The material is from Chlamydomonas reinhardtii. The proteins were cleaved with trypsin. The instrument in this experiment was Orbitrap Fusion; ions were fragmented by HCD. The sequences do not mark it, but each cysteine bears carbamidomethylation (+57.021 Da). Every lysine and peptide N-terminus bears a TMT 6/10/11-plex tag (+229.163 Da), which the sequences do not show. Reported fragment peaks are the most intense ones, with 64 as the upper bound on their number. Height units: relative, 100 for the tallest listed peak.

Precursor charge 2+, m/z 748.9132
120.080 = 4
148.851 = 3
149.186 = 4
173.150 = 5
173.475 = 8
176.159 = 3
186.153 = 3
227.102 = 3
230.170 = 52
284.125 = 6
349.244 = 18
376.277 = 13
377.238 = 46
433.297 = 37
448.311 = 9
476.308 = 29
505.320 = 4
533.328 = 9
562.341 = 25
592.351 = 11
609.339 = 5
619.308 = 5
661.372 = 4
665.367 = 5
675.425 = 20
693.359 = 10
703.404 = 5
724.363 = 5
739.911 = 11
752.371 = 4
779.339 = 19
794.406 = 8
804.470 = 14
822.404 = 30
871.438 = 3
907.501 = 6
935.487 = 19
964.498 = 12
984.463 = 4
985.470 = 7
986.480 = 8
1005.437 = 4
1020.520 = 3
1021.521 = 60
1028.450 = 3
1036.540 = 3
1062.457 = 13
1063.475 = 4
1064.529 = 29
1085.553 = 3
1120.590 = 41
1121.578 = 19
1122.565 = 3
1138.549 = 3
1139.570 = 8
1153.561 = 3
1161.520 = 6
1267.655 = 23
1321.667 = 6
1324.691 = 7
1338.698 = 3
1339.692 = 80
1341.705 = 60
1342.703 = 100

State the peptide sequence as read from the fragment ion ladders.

The 2+ precursor ion, m/z 748.9132, has neutral mass 1495.812 Da.

Starting from water plus a proton (19.018), the y series reads from the C-terminus:
y1 376.277: +357.259 = K(+229.16)
y2 433.297: +57.020 = G
y3 562.341: +129.044 = E
y4 675.425: +113.084 = L/I
y5 804.470: +129.045 = E
y6 964.498: +160.028 = C(+57.02)
y7 1021.521: +57.023 = G
y8 1120.590: +99.069 = V
Beyond the last y ion, up to the whole peptide (MH+): 376.23 = F with the terminal +229.16

We read the b series from the N-terminus, starting from a proton (1.007):
b1 377.238: +376.231 = F with the terminal +229.16
b2 476.308: +99.070 = V
b3 533.328: +57.020 = G
b4 693.359: +160.031 = C(+57.02)
b5 822.404: +129.045 = E
b6 935.487: +113.083 = L/I
b7 1064.529: +129.042 = E
Final b -> MH+ less water: 414.28 = a gap that could be G + K(+229.16)

The peptide assignment is FVGCEIEGK, for which the calculated mass is 1495.811 Da. Note that the steps do not separate L from I.

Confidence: confident, 99%
Assigned peaks: 376.277 is y1, 433.297 is y2, 562.341 is y3, 675.425 is y4, 804.470 is y5, 964.498 is y6, 1021.521 is y7, 1120.590 is y8, 377.238 is b1, 476.308 is b2, 533.328 is b3, 693.359 is b4, 822.404 is b5, 935.487 is b6, 1064.529 is b7, 349.244 is a1, 448.311 is a2, 665.367 is a4, 794.406 is a5, 1036.540 is a7, 739.911 is p-H2O 2+, 120.080 is imm F, 230.170 is whole tag